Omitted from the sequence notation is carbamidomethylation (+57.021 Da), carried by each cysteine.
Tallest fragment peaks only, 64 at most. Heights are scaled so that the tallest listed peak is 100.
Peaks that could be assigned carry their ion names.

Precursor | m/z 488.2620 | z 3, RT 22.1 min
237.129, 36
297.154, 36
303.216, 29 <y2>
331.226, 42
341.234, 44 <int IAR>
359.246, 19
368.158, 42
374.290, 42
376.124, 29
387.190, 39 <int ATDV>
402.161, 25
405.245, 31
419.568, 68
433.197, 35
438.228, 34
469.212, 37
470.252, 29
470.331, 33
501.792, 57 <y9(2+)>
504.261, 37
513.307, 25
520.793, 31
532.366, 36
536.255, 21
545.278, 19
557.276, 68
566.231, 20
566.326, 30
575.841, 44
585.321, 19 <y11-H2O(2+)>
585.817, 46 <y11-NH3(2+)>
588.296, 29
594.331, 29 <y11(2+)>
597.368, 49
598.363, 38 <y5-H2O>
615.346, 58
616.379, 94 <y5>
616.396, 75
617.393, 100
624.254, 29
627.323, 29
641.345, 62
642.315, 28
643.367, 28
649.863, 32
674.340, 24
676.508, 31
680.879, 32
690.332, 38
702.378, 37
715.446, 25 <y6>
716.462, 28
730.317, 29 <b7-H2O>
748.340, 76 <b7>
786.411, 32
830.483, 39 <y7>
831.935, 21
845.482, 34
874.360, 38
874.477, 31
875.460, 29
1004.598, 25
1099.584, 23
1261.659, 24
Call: FQGQATDVEIARK
Confidence: 99%
Formula: C63H103N19O21
Calculated mass: 1461.7576 Da
Precursor error: +4.5 ppm
Backbone bonds with an ion: 6 of 12
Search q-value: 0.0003
Residues the ladder does not order: F1-Q2, G3-Q4, A5-T6, E9-A11, R12-K13

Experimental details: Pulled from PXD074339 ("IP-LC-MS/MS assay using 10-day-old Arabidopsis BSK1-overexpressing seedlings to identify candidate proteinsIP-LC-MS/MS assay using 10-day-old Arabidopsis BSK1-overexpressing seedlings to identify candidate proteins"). Sample organism: Arabidopsis thaliana. Sample details: material: seedlings; time: 10 days; extract: anti-GFP immunoprecipitation. Proteolytic enzyme: trypsin. The spectra come from timsTOF Pro, and fragmentation was by CID.